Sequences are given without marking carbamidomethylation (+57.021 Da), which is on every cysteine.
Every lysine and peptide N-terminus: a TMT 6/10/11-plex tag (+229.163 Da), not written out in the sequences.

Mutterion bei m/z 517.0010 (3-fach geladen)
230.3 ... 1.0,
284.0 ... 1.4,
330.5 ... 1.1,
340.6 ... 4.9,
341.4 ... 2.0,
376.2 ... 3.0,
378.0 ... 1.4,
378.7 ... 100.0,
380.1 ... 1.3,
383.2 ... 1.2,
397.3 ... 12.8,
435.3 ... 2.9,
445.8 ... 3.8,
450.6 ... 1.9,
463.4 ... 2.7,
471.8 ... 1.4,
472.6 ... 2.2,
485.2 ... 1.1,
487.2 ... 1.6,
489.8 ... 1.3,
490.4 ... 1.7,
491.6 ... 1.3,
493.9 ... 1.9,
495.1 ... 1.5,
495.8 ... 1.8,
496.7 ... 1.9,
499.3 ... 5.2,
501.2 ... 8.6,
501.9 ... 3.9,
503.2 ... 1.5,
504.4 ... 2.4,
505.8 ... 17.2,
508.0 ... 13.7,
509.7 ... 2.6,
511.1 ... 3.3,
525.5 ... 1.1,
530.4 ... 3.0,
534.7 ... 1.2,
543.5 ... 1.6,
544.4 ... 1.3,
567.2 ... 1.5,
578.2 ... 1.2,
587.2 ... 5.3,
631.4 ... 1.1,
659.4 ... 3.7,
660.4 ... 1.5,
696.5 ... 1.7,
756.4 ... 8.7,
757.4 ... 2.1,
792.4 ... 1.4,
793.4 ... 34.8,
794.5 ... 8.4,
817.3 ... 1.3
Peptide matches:
- SIHILPPSVK - 99%
Elemental formula: C67[13C]8H127N15[15N]2O17
Theoretical neutral mass: 1547.9805 Da
Backbone bonds with an ion: 4 of 9
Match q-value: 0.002
Measured neutral mass: 1547.981 Da
Order not shown by the fragments: S1-I4, P7-V9
Assigned peaks: {"y5 2+": 378.7, "b5": 793.4, "b5 2+": 397.3, "y5": 756.4, "b5 isotope": 794.5, "b9 2+": 587.2, "b4 2+": 340.6, "b6 2+": 445.8, "y4": 659.4, "prec-H2O 3+": 511.1, "y1": 376.2, "y6 2+": 435.3, "y5 isotope": 757.4, "y4 isotope": 660.4}

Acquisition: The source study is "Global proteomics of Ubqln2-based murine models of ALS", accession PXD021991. Species listed for the study: Homo sapiens and Mus musculus. Sample details: material: hippocampus; tmt channels: Ubqln2 knockout and wild type littermates mixed; method: TMT10-plex SPS-MS3, Orbitrap Fusion; fraction: 6. The protease here was trypsin. The fragmentation method was CID. Fragments were measured at unit resolution, so match them within 0.5 m/z.